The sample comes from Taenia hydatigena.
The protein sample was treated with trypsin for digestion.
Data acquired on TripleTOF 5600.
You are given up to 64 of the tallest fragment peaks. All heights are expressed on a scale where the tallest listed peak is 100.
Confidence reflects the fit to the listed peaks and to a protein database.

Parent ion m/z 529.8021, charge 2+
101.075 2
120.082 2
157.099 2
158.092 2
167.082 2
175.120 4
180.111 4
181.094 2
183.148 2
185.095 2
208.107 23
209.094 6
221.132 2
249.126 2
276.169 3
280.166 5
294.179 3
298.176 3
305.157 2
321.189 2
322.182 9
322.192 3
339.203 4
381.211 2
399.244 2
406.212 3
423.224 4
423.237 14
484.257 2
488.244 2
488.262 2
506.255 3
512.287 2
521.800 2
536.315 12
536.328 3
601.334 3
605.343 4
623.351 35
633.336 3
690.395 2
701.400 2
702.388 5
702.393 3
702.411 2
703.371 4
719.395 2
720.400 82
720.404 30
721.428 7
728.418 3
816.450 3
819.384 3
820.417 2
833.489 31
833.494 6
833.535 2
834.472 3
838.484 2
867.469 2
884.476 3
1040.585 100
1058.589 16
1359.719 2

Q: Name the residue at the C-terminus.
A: It is arginine (R).

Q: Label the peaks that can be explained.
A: imm. F at 120.082, y1-NH3 at 158.092, y1 at 175.120, b2-H2O at 208.107, b2-NH3 at 209.094, int LPS-H2O at 280.166, int LPS at 298.176, y2-NH3 at 305.157, b3-H2O at 321.189, b3-NH3 at 322.182, y2 at 322.192, b3 at 339.203, y3-NH3 at 406.212, y3 at 423.237, b5-NH3 at 506.255, y4 at 536.315, y5-H2O at 605.343, y5 at 623.351, y6-H2O at 702.393, y6-NH3 at 703.371, b7-H2O at 719.395, b7-NH3 at 720.400, y6 at 720.404, y7-NH3 at 816.450, y7 at 833.489, b8-NH3 at 867.469, b8 at 884.476

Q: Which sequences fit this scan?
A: QPLPSLTFR, 99%

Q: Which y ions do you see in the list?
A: y1, y2, y3, y4, y5, y6 and y7.

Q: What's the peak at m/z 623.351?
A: The ion y5 gives the peak at m/z 623.351; it corresponds to the last 5 residues (SLTFR), charge 1+.

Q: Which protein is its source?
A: Lysosomal alpha-glucosidase (TcWFU_006592, A0ABR4QHU3, Taenia crassiceps), residues 282 to 290 (not unique: other genes encoding it, 1).